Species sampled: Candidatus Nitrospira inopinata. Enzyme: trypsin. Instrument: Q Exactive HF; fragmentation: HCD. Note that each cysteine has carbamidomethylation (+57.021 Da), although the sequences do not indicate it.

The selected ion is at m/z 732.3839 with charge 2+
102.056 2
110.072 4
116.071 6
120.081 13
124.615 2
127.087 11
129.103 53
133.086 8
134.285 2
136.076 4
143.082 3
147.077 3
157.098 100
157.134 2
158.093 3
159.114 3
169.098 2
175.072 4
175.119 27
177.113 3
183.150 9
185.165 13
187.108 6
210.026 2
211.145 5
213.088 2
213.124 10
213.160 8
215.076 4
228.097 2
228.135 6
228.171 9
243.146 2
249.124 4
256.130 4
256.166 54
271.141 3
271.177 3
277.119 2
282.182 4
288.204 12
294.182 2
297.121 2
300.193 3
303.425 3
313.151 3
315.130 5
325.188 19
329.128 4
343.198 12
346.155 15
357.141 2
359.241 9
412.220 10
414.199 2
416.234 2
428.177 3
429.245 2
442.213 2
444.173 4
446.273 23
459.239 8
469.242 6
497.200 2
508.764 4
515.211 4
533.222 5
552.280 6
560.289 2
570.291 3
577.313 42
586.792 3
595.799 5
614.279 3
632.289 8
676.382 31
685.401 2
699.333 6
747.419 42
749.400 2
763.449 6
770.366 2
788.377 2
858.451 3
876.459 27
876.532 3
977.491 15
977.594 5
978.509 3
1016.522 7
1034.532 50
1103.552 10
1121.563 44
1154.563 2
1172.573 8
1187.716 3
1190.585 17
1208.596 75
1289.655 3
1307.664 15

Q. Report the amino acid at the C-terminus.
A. Arginine, written R.

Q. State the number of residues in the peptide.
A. The peptide has 14 residues.

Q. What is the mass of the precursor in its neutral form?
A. Mass (neutral) 1462.753 Da, computed as (m/z − 1.00728) × 2.

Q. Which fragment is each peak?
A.
- y1 +R, 175.119
- y2 +I, 288.204
- y3 +A, 359.241
- y4 +S, 446.273
- y5 +M, 577.313
- y6 +V, 676.382
- y7 +A, 747.419
- y8 +E, 876.459
- y10 +GT, 1034.532
- y11 +S, 1121.563
- y12 +S, 1208.596
- y13 +V, 1307.664
- b1 +[+43.0058]-L, 157.098
- b2 +V, 256.166
- b3 +S, 343.198
- b8, 788.377
- y1-NH3, 158.093
- y2-NH3, 271.177
- y4-NH3, 429.245
- y5-NH3, 560.289
- y8-H2O, 858.451
- y10-H2O, 1016.522
- y10-H2O^2+, 508.764
- y11-H2O, 1103.552
- y11-H2O^2+, 552.280
- y12-H2O, 1190.585
- y12-H2O^2+, 595.799
- b3-H2O, 325.188
- b4-H2O, 412.220
- b5-H2O, 469.242
- b6-H2O, 570.291
- b7-H2O, 699.333
- b8-H2O, 770.366
- a1, 129.103
- a2, 228.171
- int(SS-CO), 147.077
- int(VS-CO), 159.114
- int(VS-H2O), 169.098
- int(SS), 175.072
- int(VS), 187.108
- imm E, 102.056

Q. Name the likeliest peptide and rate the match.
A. [+43.0058]-LVSSGTEAVMSAIR 85%

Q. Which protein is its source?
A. Glutamate-1-semialdehyde 2,1-aminomutase (hemL, A0A0S4KPV0), residues 140 to 153.

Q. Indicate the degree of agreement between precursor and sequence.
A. The theoretical m/z is 732.3798, which gives an error of +5.6 ppm.

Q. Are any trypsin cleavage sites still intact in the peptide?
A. None present.

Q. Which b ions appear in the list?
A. b1, b2, b3 and b8.